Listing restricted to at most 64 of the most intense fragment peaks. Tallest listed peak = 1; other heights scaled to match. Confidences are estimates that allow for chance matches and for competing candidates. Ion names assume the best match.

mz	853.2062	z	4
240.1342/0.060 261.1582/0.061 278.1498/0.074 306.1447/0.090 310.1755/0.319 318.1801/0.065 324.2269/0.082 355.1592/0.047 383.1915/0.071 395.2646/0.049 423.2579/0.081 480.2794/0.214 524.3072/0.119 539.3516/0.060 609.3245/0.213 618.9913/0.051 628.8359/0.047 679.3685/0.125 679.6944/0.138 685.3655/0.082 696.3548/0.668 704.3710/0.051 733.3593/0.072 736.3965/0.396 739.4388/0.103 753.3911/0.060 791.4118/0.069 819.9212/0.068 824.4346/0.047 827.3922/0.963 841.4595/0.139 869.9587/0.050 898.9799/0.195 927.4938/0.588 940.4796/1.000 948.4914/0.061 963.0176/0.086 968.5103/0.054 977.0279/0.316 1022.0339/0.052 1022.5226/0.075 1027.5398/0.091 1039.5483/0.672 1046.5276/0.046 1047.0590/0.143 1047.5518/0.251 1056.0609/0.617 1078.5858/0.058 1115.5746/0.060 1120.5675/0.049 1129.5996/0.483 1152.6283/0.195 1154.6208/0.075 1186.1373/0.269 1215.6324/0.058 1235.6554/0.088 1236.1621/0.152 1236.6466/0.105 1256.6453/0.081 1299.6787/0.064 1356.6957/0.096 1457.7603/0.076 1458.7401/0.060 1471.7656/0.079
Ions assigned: 310.1755 y2; 423.2579 y3; 480.2794 y4; 609.3245 y5; 696.3548 y6; 827.3922 y7; 940.4796 y8; 1039.5483 y9; 1152.6283 y10; 1299.6787 y11; 1457.7603 y13; 539.3516 b5; 739.4388 b7; 1471.7656 b14; 736.3965 b14^2; 841.4595 b16^2; 898.9799 b17^2; 927.4938 b18^2; 977.0279 b19^2; 1027.5398 b20^2; 685.3655 b20^3; 1056.0609 b21^2; 704.3710 b21^3; 1129.5996 b22^2; 753.3911 b22^3; 1186.1373 b23^2; 1235.6554 b24^2; 1022.5226 y9-NH3; 948.4914 b9-NH3; 968.5103 b19-NH3^2; 1047.0590 b21-H2O^2; 1047.5518 b21-NH3^2; 1120.5675 b22-H2O^2; 261.1582 internal-FL; 306.1447 internal-TGF; 318.1801 internal-GFL; 324.2269 internal-PII; 383.1915 internal-PLDG; 395.2646 internal-PIIA; 524.3072 internal-PIIAE; 1236.1621 b24^2+i
Likeliest peptide: SKPIIAEPEIHGAQPLDGVTGFLVLMSEGLYK (very high, 99%)
Mass error: -1.4 ppm
Intensity explained: 85%
Cleavages seen: 18 of 31
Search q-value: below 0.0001
Taxon: Homo sapiens
Order not shown by the fragments: S1-I5, A6-E7, P8-Q14, P15-L16, Y31-K32

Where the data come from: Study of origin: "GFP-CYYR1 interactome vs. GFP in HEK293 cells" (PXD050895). Sample: Homo sapiens. Sample details: strain: HEK293; material: cell lysate; extract: GFP-Trap affinity pull-down. The protease used was trypsin. The fragmentation method was HCD, and the measurements were made on Q Exactive HF-X.